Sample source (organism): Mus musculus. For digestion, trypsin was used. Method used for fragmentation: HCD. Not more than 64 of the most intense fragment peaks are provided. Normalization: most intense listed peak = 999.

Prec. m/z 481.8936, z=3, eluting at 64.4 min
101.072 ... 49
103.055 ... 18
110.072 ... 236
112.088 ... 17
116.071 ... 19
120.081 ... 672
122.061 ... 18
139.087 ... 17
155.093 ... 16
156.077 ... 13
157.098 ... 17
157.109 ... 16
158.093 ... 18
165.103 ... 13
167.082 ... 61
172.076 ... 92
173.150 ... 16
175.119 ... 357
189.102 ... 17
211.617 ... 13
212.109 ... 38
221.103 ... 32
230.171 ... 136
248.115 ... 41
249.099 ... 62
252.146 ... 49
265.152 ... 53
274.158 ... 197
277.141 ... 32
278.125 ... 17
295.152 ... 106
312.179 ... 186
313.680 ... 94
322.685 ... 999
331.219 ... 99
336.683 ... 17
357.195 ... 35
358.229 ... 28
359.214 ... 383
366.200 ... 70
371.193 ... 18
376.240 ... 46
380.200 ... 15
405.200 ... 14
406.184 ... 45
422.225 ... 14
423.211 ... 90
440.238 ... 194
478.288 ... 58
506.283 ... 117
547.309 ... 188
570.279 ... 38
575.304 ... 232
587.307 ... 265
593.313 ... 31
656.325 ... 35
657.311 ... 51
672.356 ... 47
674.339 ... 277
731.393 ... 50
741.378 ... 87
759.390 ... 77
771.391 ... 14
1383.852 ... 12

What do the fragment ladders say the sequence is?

The precursor, m/z 481.8936 with charge state 3+, has neutral mass 1442.659 Da.

y series, C-terminal end first, starting from the mass of water plus a proton (19.018):
y1 175.119: +156.101 = R
y2 312.179: +137.060 = H
y3 440.238: +128.059 = Q
y4 587.307: +147.069 = F
y5 674.339: +87.032 = S
y6 771.391: +97.052 = P
From the final y ion to the full peptide (MH+): 672.28 = a stretch of undetermined residues

From the N-terminus, the b series, with one proton (1.007) as its origin:
b1 359.214: +358.207 = E with the terminal +229.16
b2 506.283: +147.069 = F

From b 506.283, y 771.391 and the neutral mass: 167.00 = S(+79.97)

Spectrum assigned to [TMT6plex]-EFS[Phospho]PSFQHR (calc. 1442.655 Da).

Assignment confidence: 99%
Explained peaks: 101.072 is imm. Q, 110.072 is imm. H, 112.088 is imm. R-NH3, 120.081 is imm. F, 157.109 is y(1)-H2O, 158.093 is y(1)-NH3, 175.119 is y(1), 212.109 is y(3)-NH3^2, 230.171 is whole tag, 295.152 is y(2)-NH3, 312.179 is y(2), 331.219 is a(1), 359.214 is b(1), 422.225 is y(3)-H2O, 423.211 is y(3)-NH3, 440.238 is y(3), 478.288 is a(2), 506.283 is b(2), 570.279 is y(4)-NH3, 575.304 is b(3)-H3PO4, 587.307 is y(4), 656.325 is y(5)-H2O, 657.311 is y(5)-NH3, 672.356 is b(4)-H3PO4, 674.339 is y(5), 759.390 is b(5)-H3PO4, 771.391 is y(6)